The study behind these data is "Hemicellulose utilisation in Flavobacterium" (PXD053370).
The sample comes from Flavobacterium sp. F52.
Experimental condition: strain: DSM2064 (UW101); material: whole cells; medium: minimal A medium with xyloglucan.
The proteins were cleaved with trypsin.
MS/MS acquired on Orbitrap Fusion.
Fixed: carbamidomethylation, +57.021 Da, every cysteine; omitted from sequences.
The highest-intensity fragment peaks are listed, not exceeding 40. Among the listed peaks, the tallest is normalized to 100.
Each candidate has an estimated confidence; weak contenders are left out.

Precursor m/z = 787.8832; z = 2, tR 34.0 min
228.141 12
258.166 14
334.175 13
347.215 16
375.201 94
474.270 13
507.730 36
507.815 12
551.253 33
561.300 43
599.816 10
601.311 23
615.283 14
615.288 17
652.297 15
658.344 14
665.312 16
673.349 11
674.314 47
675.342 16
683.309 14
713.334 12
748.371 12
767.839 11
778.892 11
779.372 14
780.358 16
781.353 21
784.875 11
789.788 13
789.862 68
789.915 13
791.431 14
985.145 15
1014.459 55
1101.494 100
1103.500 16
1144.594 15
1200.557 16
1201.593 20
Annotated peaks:
y5: 673.349
y8 +PED: 1014.459
y8^2+: 507.730
y9 +S: 1101.494
y9^2+: 551.253
y10 +V: 1200.557
y11^2+ +F: 674.314
b3 +NLF: 375.201
b4 +V: 474.270
b5 +S: 561.300
b6 +P: 658.344
y11-18^2+: 665.312
p-17^2+: 779.372
FVS internal: 334.175
Potential peptides: {"NLFVSPEDDFHVR": "99%"}
Modifications: none
Chemical formula: C71H103N19O22
Monoisotopic mass: 1573.7525 Da
Mass error: -0.4 ppm
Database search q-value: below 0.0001
Protein: Acetyl-coenzyme A carboxylase carboxyl transferase subunit beta (accD, A0AAC9CY31)
Observed mass: 1573.752 Da
Order not shown by the fragments: N1-L2, E7-D8, D9-R13